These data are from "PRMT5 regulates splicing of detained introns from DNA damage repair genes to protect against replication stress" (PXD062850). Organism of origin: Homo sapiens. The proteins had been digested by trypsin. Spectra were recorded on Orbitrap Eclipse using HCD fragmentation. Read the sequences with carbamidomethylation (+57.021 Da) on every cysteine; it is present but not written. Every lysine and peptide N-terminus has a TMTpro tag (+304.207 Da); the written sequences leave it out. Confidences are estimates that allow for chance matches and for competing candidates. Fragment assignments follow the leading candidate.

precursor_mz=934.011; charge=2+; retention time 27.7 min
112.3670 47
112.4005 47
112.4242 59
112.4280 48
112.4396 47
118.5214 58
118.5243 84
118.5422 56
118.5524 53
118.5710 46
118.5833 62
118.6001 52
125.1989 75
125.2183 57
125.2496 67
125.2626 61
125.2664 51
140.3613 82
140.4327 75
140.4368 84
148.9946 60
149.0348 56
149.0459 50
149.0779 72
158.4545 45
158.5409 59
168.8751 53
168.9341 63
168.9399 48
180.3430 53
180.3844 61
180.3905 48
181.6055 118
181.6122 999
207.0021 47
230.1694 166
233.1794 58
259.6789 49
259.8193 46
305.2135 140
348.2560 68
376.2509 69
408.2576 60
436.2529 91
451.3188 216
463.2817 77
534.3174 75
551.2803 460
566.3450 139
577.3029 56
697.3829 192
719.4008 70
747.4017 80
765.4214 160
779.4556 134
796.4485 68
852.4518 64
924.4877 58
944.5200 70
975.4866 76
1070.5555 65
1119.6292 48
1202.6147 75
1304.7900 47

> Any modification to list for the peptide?
Negative.

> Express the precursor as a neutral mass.
Mass (neutral) 1866.007 Da, computed as (m/z − 1.00728) × 2.

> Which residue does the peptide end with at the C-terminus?
K (lysine).

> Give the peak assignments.
451.3188 (y1+ +K), 566.3450 (y2+ +D), 779.4556 (y4+ +NV), 436.2529 (b1+ +M), 551.2803 (b2+ +D), 747.4017 (b4+ +PV), 975.4866 (b6+ +NN), 1202.6147 (b8+ +IN), 1070.5555 (b7-H2O+), 408.2576 (a1+), 305.2135 (whole tag)

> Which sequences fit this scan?
MDPVNNINVDK
Reliability: 0.99

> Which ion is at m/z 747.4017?
The peak at m/z 747.4017 comes from b4+, that is, the first 4 residues (MDPV), charge 1+.

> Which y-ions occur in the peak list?
y1, y2 and y4.

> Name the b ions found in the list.
b1, b2, b4, b6 and b8.